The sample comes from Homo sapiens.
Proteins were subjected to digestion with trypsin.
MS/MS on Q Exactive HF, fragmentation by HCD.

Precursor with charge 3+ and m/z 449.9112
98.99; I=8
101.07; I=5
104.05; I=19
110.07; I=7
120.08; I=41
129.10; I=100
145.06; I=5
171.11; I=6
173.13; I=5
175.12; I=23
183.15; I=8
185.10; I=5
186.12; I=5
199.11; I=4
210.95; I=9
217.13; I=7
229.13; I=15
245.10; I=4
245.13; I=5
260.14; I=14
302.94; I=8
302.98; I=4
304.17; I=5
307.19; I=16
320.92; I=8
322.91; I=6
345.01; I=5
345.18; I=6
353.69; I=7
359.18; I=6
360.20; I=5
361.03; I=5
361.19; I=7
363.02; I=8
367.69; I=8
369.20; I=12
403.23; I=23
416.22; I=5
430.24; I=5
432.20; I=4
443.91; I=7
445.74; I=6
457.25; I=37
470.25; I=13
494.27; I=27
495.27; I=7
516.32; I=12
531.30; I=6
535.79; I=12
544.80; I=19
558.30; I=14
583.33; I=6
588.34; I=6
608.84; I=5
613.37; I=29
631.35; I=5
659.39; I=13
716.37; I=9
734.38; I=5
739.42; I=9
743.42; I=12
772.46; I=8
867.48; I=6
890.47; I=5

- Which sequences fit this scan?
  1. MKTPFGKTPGQR (prob. 99%)

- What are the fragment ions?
  Imm-Q at 101.07 | Imm-M at 104.05 | Imm-F at 120.08 | y1 at 175.12 | y4^2+ at 229.13 | b2 at 260.14 | y3 at 360.20 | b3 at 361.19 | int(PFGK) at 430.24 | precursor-H2O^3+ at 443.91 | y8^2+ at 445.74 | y4 at 457.25 | y9^2+ at 494.27 | int(PFGKT) at 531.30 | y10-H2O^2+ at 535.79 | y10^2+ at 544.80 | y5 at 558.30 | y11^2+ at 608.84 | y7 at 743.42

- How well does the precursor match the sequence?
  Calculated m/z 449.9116 implies an error of -0.8 ppm.

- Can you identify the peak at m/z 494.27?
  The annotation at m/z 494.27 is y9^2+, which stands for the last 9 residues (PFGKTPGQR), charge 2+.

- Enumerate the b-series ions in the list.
  b2 and b3.